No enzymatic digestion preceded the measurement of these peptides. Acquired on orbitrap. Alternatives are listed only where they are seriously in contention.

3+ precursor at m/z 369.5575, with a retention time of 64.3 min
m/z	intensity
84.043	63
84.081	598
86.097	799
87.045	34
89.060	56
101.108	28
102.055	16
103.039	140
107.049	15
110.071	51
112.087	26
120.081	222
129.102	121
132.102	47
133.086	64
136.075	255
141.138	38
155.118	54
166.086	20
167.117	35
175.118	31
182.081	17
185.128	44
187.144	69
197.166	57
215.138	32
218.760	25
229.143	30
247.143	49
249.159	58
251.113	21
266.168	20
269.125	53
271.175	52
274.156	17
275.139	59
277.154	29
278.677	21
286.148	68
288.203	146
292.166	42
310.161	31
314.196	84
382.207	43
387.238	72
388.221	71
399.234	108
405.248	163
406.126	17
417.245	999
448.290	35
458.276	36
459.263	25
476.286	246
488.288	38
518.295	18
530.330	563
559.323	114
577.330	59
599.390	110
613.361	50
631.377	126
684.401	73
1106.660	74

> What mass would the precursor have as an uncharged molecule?
1105.651 Da, from (m/z − 1.00728) × 3.

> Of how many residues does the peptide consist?
It has 9 residues.

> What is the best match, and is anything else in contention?
KYLATLERL 0.99

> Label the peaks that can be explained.
84.043 -> imm(E-H2O), 84.081 -> imm(K-NH3), 86.097 -> imm(L/I), 101.108 -> a1, 102.055 -> imm(E), 112.087 -> imm(R-NH3), 132.102 -> y1, 136.075 -> imm(Y), 185.128 -> int. LA, 187.144 -> int. TL-CO, 215.138 -> int. TL, 249.159 -> int. YL-CO, 271.175 -> y2-NH3, 274.156 -> b2-H2O, 275.139 -> b2-NH3, 277.154 -> int. YL, 286.148 -> int. ER, 288.203 -> y2, 292.166 -> b2, 387.238 -> b3-H2O, 388.221 -> b3-NH3, 399.234 -> y3-H2O, 405.248 -> b3, 417.245 -> y3, 448.290 -> a4, 458.276 -> b4-H2O, 459.263 -> b4-NH3, 476.286 -> b4, 488.288 -> b8^2+, 530.330 -> y4, 559.323 -> b5-H2O, 577.330 -> b5, 613.361 -> y5-H2O, 631.377 -> y5, 684.401 -> y6-H2O, 1106.660 -> parent

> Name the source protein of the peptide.
Non-receptor tyrosine-protein kinase TYK2 (TYK2, P29597), residues 258 to 266.